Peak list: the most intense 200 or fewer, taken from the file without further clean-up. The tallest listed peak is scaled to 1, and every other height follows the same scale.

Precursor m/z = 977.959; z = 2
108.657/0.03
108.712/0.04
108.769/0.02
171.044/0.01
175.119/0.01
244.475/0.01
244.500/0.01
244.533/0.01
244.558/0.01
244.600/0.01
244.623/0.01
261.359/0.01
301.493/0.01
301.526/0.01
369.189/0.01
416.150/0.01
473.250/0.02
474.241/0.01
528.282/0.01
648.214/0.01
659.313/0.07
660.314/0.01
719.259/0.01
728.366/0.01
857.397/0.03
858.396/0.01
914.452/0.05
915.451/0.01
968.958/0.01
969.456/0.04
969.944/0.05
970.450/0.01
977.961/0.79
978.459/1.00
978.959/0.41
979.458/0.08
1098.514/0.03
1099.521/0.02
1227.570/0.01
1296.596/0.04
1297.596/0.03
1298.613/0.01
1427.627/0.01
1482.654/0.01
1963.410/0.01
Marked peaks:
175.119 → y1 +R
473.250 → y4 +SPN
659.313 → y6 +GE
1098.514 → y11
1227.570 → y12 +E
1427.627 → y14 +AE
528.282 → b4
728.366 → b6 +AE
857.397 → b7 +E
1296.596 → b12
1482.654 → b14 +GE
369.189 → y3-NH3
968.958 → precursor-H2O++
969.456 → precursor-NH3++
977.961 → precursor++
660.314 → y6 M+1
858.396 → b7 M+1
978.459 → precursor++ M+1
978.959 → precursor++ M+2
979.458 → precursor++ M+3
1099.521 → y11 M+1
1297.596 → b12 M+1
Top candidate: RLEEAEEPGLGDGESPNR (90%)
Mods: none; Calculated monoisotopic mass: 1953.9028 Da; Intensity explained: 90%; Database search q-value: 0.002; Protein: rRNA methyltransferase 1, mitochondrial (MRM1, A0A8V1AB93); Taxon: Gallus gallus; Stretches of unproven order: R1-E4, A5-E6, P8-D12, G13-E14, S15-N17

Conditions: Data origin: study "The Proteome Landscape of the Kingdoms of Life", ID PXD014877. Recorded for this sample: organism: Gallus gallus; fraction: high-pH fraction 7. The digest was prepared with trypsin. Data were collected with HCD fragmentation on Q Exactive.